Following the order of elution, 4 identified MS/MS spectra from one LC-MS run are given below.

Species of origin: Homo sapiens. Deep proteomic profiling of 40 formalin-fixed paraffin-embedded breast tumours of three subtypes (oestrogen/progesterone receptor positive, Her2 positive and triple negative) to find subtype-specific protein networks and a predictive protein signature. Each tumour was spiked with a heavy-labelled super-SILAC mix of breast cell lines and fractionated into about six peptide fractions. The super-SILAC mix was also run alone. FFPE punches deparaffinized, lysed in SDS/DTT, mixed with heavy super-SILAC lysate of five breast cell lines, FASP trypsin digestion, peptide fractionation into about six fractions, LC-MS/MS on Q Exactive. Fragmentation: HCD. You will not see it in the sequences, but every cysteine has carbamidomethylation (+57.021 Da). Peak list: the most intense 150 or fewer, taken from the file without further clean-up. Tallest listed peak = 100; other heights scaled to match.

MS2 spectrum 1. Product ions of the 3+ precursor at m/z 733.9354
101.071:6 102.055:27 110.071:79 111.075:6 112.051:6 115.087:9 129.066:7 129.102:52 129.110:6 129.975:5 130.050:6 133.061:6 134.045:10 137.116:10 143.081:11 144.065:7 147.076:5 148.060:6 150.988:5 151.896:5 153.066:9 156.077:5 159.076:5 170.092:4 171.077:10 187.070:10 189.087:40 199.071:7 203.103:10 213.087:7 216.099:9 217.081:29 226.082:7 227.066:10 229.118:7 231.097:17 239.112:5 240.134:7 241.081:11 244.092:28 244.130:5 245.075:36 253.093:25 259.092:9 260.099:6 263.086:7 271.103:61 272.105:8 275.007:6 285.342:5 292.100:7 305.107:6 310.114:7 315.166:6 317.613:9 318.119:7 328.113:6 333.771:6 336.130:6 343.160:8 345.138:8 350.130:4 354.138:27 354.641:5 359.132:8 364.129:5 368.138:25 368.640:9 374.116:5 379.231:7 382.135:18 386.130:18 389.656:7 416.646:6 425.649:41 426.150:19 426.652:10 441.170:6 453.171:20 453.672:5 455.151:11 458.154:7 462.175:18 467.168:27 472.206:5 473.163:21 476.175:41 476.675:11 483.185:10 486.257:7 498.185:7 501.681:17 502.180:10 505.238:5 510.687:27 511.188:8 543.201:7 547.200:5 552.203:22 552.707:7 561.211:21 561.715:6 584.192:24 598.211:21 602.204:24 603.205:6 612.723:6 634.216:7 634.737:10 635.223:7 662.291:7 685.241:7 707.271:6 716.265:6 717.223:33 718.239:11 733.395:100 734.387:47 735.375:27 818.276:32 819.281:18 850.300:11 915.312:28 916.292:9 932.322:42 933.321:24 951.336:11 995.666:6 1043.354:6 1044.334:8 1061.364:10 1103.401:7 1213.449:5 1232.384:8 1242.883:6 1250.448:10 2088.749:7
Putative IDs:
  DTHEDHDTSTENTDESN(deam)HD (prob. 0.99)
Calculated mass: 2198.7744 Da
Precursor error: +4.5 ppm
Share of listed intensity explained: 58%
Bonds covered: 16 of 18
Identified fragments: 102.055: imm. E; 110.071: imm. H; 111.075: imm. H M+1; 134.045: y1; 189.087: a2; 199.071: b2-H2O; 203.103: TE-CO internal; 213.087: TE-H2O internal; 216.099: NT internal; 217.081: b2; 226.082: EN-H2O internal; 227.066: ED-H2O internal; 231.097: TE internal; 239.112: TH internal; 244.092: EN internal; 245.075: ED internal; 253.093: y2-H2O; 271.103: y2; 272.105: y2 M+1; 336.130: b3-H2O; 345.138: TEN internal; 354.138: b3; 359.132: b6-H2O^2; 368.138: b6^2; 368.640: b6^2 M+1; 382.135: HED internal; 386.130: y3; 416.646: b7-H2O^2; 425.649: b7^2; 426.150: b7^2 M+1; 426.652: b7^2 M+2; 441.170: HDTS internal; 455.151: y4-H2O; 458.154: y8-NH3^2; 467.168: b8-H2O^2; 473.163: y4; 476.175: b8^2; 476.675: b8^2 M+1; 483.185: b4; 510.687: b9-H2O^2; 511.188: b9-H2O^2 M+1; 561.211: b10-H2O^2; 561.715: b10-H2O^2 M+1; 584.192: y5-H2O; 598.211: b5; 602.204: y5; 603.205: y5 M+1; 634.737: b11^2; 717.223: y6; 818.276: y7; 819.281: y7 M+1; 850.300: b7; 932.322: y8; 933.321: y8 M+1; 951.336: b8; 1043.354: y9-H2O; 1044.334: y9-NH3; 1061.364: y9; 1250.448: b11-H2O

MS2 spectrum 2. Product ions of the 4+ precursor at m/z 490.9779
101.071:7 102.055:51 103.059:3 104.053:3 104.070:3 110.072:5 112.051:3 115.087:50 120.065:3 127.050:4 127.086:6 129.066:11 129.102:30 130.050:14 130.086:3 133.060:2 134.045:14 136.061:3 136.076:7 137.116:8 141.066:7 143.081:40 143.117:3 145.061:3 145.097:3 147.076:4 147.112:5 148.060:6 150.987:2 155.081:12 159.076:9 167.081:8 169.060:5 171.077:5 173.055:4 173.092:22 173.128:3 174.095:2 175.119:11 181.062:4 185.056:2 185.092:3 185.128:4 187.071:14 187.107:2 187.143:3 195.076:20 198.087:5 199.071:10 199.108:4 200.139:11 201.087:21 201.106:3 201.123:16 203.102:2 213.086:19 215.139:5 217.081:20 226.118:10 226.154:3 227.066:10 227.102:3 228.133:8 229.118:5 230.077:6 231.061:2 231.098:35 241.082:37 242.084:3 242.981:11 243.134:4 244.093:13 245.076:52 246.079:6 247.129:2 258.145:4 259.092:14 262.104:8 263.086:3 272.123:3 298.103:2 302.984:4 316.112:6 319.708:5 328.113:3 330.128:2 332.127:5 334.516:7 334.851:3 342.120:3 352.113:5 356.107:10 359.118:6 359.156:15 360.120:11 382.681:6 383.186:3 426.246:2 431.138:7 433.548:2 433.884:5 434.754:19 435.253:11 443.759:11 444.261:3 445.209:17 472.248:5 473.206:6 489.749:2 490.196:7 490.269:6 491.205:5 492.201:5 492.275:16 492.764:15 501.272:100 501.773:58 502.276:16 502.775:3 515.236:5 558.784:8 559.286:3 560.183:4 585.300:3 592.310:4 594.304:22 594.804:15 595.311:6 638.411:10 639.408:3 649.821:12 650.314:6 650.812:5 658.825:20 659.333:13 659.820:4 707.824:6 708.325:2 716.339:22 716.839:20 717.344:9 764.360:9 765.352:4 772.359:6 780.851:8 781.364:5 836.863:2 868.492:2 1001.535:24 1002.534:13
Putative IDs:
  AAEEEDEADPKRQKTEN(deam) (prob. 0.95)
  AAEEEDEADPKRQ(deam)KTEN (prob. 0.05)
The doubt is over which residue is modified.
Calculated mass: 1959.8658 Da
Precursor error: +8.5 ppm
Share of listed intensity explained: 43%
Bonds covered: 10 of 16
Identified fragments (top candidate): 101.071: imm. Q; 102.055: imm. E; 103.059: imm. E M+1; 115.087: a2; 134.045: y1; 143.081: b2; 245.076: y2-H2O; 246.079: y2-H2O M+1; 263.086: y2; 272.123: b3; 298.103: DEA-H2O internal; 316.112: DEA internal; 330.128: AEE internal; 334.516: y8^3; 334.851: y8^3 M+1; 431.138: DEAD internal; 501.272: y8^2; 501.773: y8^2 M+1; 502.276: y8^2 M+2; 502.775: y8^2 M+3; 558.784: y9^2; 559.286: y9^2 M+1; 585.300: y10-H2O^2; 594.304: y10^2; 594.804: y10^2 M+1; 638.411: PKRQK internal; 649.821: y11-H2O^2; 650.314: y11-NH3^2; 650.812: y11-NH3^2 M+1; 658.825: y11^2; 707.824: y12-NH3^2; 708.325: y12-NH3^2 M+1; 716.339: y12^2; 716.839: y12^2 M+1; 717.344: y12^2 M+2; 780.851: y13^2; 836.863: y14-NH3^2; 1001.535: y8; 1002.534: y8 M+1

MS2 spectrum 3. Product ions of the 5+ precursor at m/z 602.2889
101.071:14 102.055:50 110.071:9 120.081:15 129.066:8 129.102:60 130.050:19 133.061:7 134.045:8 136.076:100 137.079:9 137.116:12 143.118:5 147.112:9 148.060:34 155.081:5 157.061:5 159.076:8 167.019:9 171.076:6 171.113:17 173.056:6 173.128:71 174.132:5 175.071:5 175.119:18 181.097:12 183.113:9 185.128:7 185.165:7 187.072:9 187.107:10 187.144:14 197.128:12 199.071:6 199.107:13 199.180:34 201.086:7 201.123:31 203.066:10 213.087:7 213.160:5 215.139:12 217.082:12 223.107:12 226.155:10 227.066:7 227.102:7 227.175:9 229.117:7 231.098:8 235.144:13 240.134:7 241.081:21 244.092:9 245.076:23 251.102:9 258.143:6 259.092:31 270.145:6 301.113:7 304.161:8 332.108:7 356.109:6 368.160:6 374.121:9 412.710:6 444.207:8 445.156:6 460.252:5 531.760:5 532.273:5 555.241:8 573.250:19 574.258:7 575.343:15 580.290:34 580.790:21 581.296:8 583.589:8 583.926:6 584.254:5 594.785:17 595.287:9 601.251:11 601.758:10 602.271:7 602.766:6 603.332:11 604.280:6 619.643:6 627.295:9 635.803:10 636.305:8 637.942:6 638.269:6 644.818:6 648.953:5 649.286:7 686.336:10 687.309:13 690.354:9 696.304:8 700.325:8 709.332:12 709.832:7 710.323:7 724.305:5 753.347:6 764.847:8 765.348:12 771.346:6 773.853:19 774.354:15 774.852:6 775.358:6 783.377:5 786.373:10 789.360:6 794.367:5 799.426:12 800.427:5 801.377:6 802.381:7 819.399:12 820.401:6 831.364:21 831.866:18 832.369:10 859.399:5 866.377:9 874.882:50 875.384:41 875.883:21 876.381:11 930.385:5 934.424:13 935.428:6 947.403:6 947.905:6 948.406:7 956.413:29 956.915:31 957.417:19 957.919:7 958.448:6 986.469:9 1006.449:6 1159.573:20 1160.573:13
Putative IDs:
  LLKEGEEPTVYSDEEEPKDESARKND (prob. 0.99)
Calculated mass: 3006.3942 Da
Precursor error: +4.6 ppm
Share of listed intensity explained: 44%
Bonds covered: 13 of 25
Identified fragments: 102.055: imm. E; 134.045: y1; 136.076: imm. Y; 137.079: imm. Y M+1; 199.180: a2; 227.175: b2; 332.108: SDE internal; 356.109: DEE-H2O internal; 374.121: DEE internal; 444.207: KEGE internal; 445.156: EGEE internal; 531.760: y9^2; 580.290: y10^2; 580.790: y10^2 M+1; 581.296: y10^2 M+2; 583.589: y15^3; 583.926: y15^3 M+1; 635.803: y11-H2O^2; 636.305: y11-H2O^2 M+1; 637.942: y16^3; 690.354: y6; 700.325: y12-H2O^2; 709.332: y12^2; 709.832: y12^2 M+1; 764.847: y13-H2O^2; 765.348: y13-H2O^2 M+1; 773.853: y13^2; 774.354: y13^2 M+1; 774.852: y13^2 M+2; 775.358: y13^2 M+3; 799.426: b7; 800.427: b7 M+1; 819.399: y7; 820.401: y7 M+1; 831.364: y14^2; 831.866: y14^2 M+1; 832.369: y14^2 M+2; 866.377: y15-NH3^2; 874.882: y15^2; 875.384: y15^2 M+1; 875.883: y15^2 M+2; 876.381: y15^2 M+3; 934.424: y8; 935.428: y8 M+1; 947.403: y16-H2O^2; 947.905: y16-H2O^2 M+1; 948.406: y16-H2O^2 M+2; 956.413: y16^2; 956.915: y16^2 M+1; 957.417: y16^2 M+2; 957.919: y16^2 M+3; 1159.573: y10; 1160.573: y10 M+1

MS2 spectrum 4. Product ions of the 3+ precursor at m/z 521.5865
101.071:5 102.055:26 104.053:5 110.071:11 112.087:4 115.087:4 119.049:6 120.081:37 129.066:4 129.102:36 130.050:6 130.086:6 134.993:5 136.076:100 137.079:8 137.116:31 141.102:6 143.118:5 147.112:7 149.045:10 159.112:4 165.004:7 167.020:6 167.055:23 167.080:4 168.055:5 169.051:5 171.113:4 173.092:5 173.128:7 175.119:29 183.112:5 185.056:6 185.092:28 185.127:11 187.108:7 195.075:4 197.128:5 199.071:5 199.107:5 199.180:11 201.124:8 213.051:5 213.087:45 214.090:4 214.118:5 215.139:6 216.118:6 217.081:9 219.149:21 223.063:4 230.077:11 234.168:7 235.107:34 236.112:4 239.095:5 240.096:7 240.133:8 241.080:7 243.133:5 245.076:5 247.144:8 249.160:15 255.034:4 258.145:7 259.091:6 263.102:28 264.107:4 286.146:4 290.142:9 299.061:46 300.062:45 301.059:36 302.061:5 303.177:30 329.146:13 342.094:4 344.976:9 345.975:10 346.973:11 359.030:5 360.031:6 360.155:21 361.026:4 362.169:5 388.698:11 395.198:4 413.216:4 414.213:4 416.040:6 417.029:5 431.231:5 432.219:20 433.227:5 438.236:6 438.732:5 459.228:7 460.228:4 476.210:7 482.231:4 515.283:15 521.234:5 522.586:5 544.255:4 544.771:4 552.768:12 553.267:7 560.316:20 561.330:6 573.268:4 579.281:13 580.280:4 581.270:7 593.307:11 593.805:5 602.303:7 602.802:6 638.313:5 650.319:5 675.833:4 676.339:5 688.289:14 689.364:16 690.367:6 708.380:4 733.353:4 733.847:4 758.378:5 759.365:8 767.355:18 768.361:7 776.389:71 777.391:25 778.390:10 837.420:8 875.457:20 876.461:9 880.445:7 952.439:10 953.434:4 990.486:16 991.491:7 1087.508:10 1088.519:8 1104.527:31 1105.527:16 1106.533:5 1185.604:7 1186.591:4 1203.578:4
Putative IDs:
  PDFVNDVSEKEQR (prob. 0.99)
Calculated mass: 1561.7372 Da
Precursor error: +0.3 ppm
Share of listed intensity explained: 39%
Bonds covered: 11 of 12
Identified fragments: 101.071: imm. Q; 102.055: imm. E; 112.087: imm. R-NH3; 120.081: imm. F; 175.119: y1; 185.092: a2; 195.075: b2-H2O; 213.087: b2; 214.090: b2 M+1; 303.177: y2; 329.146: VND internal; 360.155: b3; 362.169: DFV internal; 388.698: y6^2; 414.213: y3-H2O; 431.231: a4; 432.219: y3; 438.236: y7^2; 459.228: b4; 460.228: b4 M+1; 476.210: DFVN internal; 544.255: y9-NH3^2; 552.768: y9^2; 553.267: y9^2 M+1; 560.316: y4; 573.268: b5; 602.303: y10^2; 602.802: y10^2 M+1; 675.833: y11^2; 676.339: y11^2 M+1; 688.289: b6; 733.353: y12^2; 758.378: y6-H2O; 759.365: y6-NH3; 776.389: y6; 777.391: y6 M+1; 778.390: y6 M+2; 875.457: y7; 876.461: y7 M+1; 990.486: y8; 991.491: y8 M+1; 1087.508: y9-NH3; 1088.519: y9-NH3 M+1; 1104.527: y9; 1105.527: y9 M+1; 1106.533: y9 M+2